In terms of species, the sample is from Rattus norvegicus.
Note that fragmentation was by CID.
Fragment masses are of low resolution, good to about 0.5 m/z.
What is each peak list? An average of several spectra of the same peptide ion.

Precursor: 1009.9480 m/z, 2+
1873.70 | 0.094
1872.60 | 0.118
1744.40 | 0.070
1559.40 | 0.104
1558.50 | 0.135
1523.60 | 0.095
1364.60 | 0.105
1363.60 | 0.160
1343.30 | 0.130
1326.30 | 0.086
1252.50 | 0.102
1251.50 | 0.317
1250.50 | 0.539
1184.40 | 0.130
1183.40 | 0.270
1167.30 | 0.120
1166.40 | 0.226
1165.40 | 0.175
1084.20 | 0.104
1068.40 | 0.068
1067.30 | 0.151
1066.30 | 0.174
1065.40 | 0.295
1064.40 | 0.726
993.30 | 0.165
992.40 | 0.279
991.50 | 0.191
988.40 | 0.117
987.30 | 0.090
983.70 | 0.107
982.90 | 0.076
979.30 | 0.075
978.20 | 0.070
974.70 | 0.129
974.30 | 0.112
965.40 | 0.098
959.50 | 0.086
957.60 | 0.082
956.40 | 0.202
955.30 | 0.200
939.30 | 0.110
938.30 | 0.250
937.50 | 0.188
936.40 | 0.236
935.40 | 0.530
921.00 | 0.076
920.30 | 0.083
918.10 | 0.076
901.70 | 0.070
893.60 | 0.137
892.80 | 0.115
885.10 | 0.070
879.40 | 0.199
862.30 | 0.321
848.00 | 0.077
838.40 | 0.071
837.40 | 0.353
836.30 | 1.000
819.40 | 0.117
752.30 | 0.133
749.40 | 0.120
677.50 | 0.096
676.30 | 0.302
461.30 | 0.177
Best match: SFFNC(+57.02)LWEVC(+57.02)SQWQK, probability 0.99
PTMs: carbamidomethylation on C5 and carbamidomethylation on C10
Elemental formula: C92H127N23O25S2
Cleavages seen: 11 of 14
From protein: Protein phosphatase 1F (Ppm1f, Q9WVR7)
Residues: 124-138
Peak annotations:
1873.70 | 0.094 b14 13C
1872.60 | 0.118 b14
1744.40 | 0.070 unknown
1559.40 | 0.104 b12 13C
1558.50 | 0.135 b12
1523.60 | 0.095 y11
1364.60 | 0.105 y10 13C
1363.60 | 0.160 y10
1343.30 | 0.130 unknown
1326.30 | 0.086 unknown
1252.50 | 0.102 unknown
1251.50 | 0.317 y9 13C
1250.50 | 0.539 y9
1184.40 | 0.130 b9 13C
1183.40 | 0.270 b9
1167.30 | 0.120 b9-NH3 13C
1166.40 | 0.226 b9-NH3
1165.40 | 0.175 b9-H2O
1084.20 | 0.104 unknown
1068.40 | 0.068 unknown
1067.30 | 0.151 unknown
1066.30 | 0.174 unknown
1065.40 | 0.295 y8 13C
1064.40 | 0.726 y8
993.30 | 0.165 unknown
992.40 | 0.279 unknown
991.50 | 0.191 unknown
988.40 | 0.117 unknown
987.30 | 0.090 unknown
983.70 | 0.107 unknown
982.90 | 0.076 unknown
979.30 | 0.075 unknown
978.20 | 0.070 unknown
974.70 | 0.129 unknown
974.30 | 0.112 unknown
965.40 | 0.098 unknown
959.50 | 0.086 unknown
957.60 | 0.082 unknown
956.40 | 0.202 unknown
955.30 | 0.200 b7
939.30 | 0.110 b7-NH3 13C
938.30 | 0.250 b7-NH3
937.50 | 0.188 unknown
936.40 | 0.236 y7 13C
935.40 | 0.530 y7
921.00 | 0.076 unknown
920.30 | 0.083 unknown
918.10 | 0.076 unknown
901.70 | 0.070 unknown
893.60 | 0.137 unknown
892.80 | 0.115 y13++
885.10 | 0.070 unknown
879.40 | 0.199 unknown
862.30 | 0.321 unknown
848.00 | 0.077 unknown
838.40 | 0.071 unknown
837.40 | 0.353 y6 13C
836.30 | 1.000 y6
819.40 | 0.117 y12++
752.30 | 0.133 b6-NH3
749.40 | 0.120 unknown
677.50 | 0.096 unknown
676.30 | 0.302 y5
461.30 | 0.177 y3